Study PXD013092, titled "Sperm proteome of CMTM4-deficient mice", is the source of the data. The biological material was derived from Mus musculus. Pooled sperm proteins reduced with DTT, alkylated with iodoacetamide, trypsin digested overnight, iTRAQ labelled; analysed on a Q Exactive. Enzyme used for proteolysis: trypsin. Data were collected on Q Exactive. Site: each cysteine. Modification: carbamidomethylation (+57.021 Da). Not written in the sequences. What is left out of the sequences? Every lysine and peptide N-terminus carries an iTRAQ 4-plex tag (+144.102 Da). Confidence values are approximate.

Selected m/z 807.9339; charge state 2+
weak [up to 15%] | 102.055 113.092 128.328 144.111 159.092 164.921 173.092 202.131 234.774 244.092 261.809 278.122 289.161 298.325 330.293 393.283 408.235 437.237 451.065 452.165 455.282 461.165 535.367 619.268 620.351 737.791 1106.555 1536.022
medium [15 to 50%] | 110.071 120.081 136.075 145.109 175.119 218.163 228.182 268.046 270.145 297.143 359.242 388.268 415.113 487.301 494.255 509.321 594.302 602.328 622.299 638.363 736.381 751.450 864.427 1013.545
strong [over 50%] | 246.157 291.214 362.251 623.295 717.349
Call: TLQDDFLEFAK, 99%
Chemical formula: C69[13C]6H115N15[15N]2O22
Calculated monoisotopic mass: 1613.8545 Da
Protein's organism: Mus musculus
Stretches of unproven order: none
Peak annotations:
291.214  y1
717.349  b5
362.251  y2
246.157  b1
509.321  y3
120.081  imm(F)
145.109  whole tag
218.163  a1
602.328  b4
638.363  y4
864.427  b6
751.450  y5
1013.545  y7
487.301  b3
359.242  b2
1106.555  b8
620.351  y4-H2O
244.092  internal QD
102.055  imm(E)